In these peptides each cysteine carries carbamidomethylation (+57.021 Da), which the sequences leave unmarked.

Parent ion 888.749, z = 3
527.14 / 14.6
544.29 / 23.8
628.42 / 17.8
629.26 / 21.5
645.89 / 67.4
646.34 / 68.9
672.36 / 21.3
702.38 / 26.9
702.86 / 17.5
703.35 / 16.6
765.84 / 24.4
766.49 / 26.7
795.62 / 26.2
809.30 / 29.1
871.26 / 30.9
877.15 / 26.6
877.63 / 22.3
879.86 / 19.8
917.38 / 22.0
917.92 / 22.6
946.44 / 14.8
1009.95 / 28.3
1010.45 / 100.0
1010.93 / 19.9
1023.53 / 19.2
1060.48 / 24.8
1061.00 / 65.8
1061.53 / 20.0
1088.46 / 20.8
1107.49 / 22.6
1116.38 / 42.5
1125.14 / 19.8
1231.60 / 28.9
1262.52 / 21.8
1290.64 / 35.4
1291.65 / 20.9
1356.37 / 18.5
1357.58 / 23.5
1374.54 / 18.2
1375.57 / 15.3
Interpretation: GSGSQQTGQDEGELPGLTIHQAGPDGK (confidence 0.99)
PTMs: none
Backbone bonds with an ion: 11 of 26
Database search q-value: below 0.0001
Protein: Alpha-1,6-mannosyl-glycoprotein 6-beta-N-acetylglucosaminyltransferase (AB1Y20_018013, A0AB34JMU1)
Organism: Prymnesium parvum
Ion assignments:
527.14 / 14.6 b6-H2O or y6-NH3
544.29 / 23.8 y6
628.42 / 17.8 unknown
629.26 / 21.5 b7-NH3
645.89 / 67.4 y13 2+
646.34 / 68.9 unknown
672.36 / 21.3 y7
702.38 / 26.9 y14 2+
702.86 / 17.5 unknown
703.35 / 16.6 unknown
765.84 / 24.4 unknown
766.49 / 26.7 unknown
795.62 / 26.2 y16 2+
809.30 / 29.1 y8
871.26 / 30.9 unknown
877.15 / 26.6 unknown
877.63 / 22.3 unknown
879.86 / 19.8 unknown
917.38 / 22.0 unknown
917.92 / 22.6 y18 2+
946.44 / 14.8 b10
1009.95 / 28.3 unknown
1010.45 / 100.0 y20 2+
1010.93 / 19.9 unknown
1023.53 / 19.2 y10
1060.48 / 24.8 y21 2+
1061.00 / 65.8 unknown
1061.53 / 20.0 unknown
1088.46 / 20.8 unknown
1107.49 / 22.6 unknown
1116.38 / 42.5 unknown
1125.14 / 19.8 unknown
1231.60 / 28.9 unknown
1262.52 / 21.8 unknown
1290.64 / 35.4 y13
1291.65 / 20.9 y13 13C
1356.37 / 18.5 unknown
1357.58 / 23.5 unknown
1374.54 / 18.2 b14
1375.57 / 15.3 b14 13C

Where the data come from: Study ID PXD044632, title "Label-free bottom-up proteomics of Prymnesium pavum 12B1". Origin (species): Prymnesium parvum. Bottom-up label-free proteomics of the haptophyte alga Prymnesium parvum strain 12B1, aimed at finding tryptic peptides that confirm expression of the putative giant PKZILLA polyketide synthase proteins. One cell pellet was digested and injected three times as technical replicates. Conditions of this sample: strain: 12B1; material: lyophilized cell pellet; extract: tryptic peptides (urea/SDS lysate). Digest: trypsin. Acquisition: CID on Orbitrap Fusion. Fragments were measured at unit resolution, so match them within 0.5 m/z.